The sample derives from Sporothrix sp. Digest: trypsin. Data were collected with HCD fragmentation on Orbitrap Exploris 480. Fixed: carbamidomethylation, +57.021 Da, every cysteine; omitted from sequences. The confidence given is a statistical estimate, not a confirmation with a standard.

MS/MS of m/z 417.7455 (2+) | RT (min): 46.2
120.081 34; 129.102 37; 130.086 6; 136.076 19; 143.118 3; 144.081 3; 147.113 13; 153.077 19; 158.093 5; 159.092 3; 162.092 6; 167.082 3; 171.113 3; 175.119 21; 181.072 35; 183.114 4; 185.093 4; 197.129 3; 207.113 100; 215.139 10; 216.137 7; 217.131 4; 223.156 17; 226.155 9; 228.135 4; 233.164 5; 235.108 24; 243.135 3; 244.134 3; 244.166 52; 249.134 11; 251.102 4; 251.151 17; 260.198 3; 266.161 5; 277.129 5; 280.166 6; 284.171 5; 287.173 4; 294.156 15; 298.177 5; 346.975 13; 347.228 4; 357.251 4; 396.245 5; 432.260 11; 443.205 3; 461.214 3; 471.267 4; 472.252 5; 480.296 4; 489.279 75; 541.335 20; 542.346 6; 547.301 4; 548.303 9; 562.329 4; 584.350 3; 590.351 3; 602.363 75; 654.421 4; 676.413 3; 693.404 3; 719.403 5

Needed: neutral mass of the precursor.
Neutral mass: 833.476 Da; formula: (m/z − 1.00728) × 2.

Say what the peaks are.
y1-H2O at 129.10; y1-NH3 at 130.09; y1 at 147.11; a1 at 153.08; b1 at 181.07; y2-H2O at 226.16; y2 at 244.17; a2 at 266.16; IPS-H2O internal at 280.17; b2 at 294.16; IPS internal at 298.18; y3 at 357.25; y5 at 541.34; y6 at 654.42

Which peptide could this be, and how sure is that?
(carb)-HIPSIPK, probable

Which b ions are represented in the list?
b1 and b2.

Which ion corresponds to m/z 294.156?
At m/z 294.156: b2, corresponding to the first 2 residues (HI), charge 1+.

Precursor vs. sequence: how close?
Theory gives m/z 417.7452; the error is then +0.6 ppm.

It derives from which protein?
UTP--glucose-1-phosphate uridylyltransferase (UGP1, A0ABP0BRR5, Sporothrix eucalyptigena), residues 463 to 469.